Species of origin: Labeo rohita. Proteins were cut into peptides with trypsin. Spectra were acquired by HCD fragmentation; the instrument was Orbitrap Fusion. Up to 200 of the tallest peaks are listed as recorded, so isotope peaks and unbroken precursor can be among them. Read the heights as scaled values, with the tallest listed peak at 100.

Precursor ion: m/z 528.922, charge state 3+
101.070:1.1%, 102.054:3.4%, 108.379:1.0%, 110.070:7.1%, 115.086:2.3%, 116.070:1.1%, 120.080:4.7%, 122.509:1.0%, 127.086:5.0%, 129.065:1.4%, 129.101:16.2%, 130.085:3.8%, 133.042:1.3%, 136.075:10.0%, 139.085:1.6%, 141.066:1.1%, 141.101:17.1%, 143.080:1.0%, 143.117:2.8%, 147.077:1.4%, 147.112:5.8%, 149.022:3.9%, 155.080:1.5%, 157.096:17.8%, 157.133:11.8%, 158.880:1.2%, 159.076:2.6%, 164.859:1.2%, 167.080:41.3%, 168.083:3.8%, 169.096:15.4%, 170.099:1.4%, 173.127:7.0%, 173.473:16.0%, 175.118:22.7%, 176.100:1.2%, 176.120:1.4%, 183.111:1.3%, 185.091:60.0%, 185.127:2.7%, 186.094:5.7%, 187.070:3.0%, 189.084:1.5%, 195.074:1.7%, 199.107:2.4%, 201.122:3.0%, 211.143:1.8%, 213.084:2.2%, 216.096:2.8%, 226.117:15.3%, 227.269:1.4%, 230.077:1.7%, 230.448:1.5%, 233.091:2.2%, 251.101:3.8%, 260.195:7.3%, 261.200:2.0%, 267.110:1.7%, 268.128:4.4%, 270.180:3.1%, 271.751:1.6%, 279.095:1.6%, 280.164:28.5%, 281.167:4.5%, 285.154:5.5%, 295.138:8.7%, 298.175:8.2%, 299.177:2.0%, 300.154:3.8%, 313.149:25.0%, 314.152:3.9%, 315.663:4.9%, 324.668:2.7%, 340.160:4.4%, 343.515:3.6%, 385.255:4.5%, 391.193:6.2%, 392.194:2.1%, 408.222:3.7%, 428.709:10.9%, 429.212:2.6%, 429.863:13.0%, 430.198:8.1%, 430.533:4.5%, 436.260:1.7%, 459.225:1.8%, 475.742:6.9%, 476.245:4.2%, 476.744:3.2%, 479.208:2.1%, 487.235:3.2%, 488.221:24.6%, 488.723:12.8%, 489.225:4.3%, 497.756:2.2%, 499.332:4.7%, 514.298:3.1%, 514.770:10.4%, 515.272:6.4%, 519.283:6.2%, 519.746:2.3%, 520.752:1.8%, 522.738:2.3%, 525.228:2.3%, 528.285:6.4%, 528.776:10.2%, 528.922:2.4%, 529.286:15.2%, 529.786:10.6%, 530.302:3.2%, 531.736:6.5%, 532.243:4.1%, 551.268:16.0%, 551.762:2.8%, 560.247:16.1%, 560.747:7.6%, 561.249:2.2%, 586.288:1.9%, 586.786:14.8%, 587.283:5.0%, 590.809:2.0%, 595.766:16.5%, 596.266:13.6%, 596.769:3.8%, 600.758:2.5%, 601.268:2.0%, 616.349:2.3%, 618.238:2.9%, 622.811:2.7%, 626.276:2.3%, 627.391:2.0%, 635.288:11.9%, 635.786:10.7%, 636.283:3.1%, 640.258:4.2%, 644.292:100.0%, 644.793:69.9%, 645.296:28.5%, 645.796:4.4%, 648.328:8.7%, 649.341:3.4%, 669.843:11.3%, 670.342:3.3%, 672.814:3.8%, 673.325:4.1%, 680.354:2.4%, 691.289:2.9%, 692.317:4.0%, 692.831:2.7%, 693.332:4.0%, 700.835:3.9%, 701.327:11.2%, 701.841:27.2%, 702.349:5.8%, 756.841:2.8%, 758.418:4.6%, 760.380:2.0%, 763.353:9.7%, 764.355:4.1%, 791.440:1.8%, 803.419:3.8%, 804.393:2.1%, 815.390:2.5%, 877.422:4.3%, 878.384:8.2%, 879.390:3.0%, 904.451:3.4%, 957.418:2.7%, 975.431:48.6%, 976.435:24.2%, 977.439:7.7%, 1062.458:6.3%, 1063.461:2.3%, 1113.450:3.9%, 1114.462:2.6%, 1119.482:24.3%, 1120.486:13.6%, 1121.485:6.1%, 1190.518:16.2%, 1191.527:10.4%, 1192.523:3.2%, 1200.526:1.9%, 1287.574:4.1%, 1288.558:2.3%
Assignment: PSIPAGSPDDEKTDR
ID confidence: confident, 99%
Molecular formula: C65H105N19O27
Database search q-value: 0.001
Measured neutral mass: 1583.744 Da
Residues the ladder does not order: P1-S2, T13-D14
Identified fragments: 644.29 = y12(2+), 644.79 = y12(2+) 13C, 185.09 = b2, 975.43 = y8, 167.08 = b2-H2O, 280.16 = b3-H2O, 645.30 = y12(2+) 13C2, 313.15 = int. PAGS, 488.22 = y8(2+), 1119.48 = y10, 976.44 = y8 13C, 175.12 = y1, 157.10 = a2, 141.10 = int. PA-CO, 595.77 = y11(2+), 1190.52 = y11, 560.25 = y10(2+), 169.10 = int. PA, 226.12 = int. PAG, 596.27 = y11(2+) 13C, 1120.49 = y10 13C, 429.86 = y12(3+), 488.72 = y8(2+) 13C, 635.29 = y12-H2O(2+), 635.79 = y12-H2O(2+) 13C, 1191.53 = y11 13C, 763.35 = y6, 648.33 = y5, 298.18 = b3, 878.38 = y7, 430.20 = y12(3+) 13C, 977.44 = y8 13C2, 560.75 = y10(2+) 13C, 173.13 = int. SI-CO, 531.74 = y9(2+), 1062.46 = y9, 391.19 = y3, 519.28 = y4, 1121.49 = y10 13C2, 186.09 = b2 13C, 315.66 = y5-H2O(2+), 430.53 = y12(3+) 13C2, 281.17 = b3-H2O 13C, 645.80 = y12(2+) 13C3, 489.23 = y8(2+) 13C2, 532.24 = y9(2+) 13C, 764.36 = y6 13C, 1287.57 = y12, 692.32 = y13-NH3(2+), 314.15 = int. PAGS 13C, 700.84 = y13(2+), 596.77 = y11(2+) 13C2, 168.08 = b2-H2O 13C, 102.05 = imm. E, 1192.52 = y11 13C2, 636.28 = y12-H2O(2+) 13C2, 270.18 = a3, 879.39 = y7 13C, 201.12 = int. SI, 216.10 = int. AGS, 957.42 = y8-H2O, 324.67 = y5(2+), 528.92 = precursor(3+), 1063.46 = y9 13C, 525.23 = int. PAGSPD, 561.25 = y10(2+) 13C2, 213.08 = int. PD, 392.19 = y3 13C, 804.39 = b9-H2O, 299.18 = b3 13C, 211.14 = int. IP, 129.07 = int. AG, 176.12 = y1 13C, 170.10 = int. PA 13C, 183.11 = int. SI-H2O, 101.07 = int. AG-CO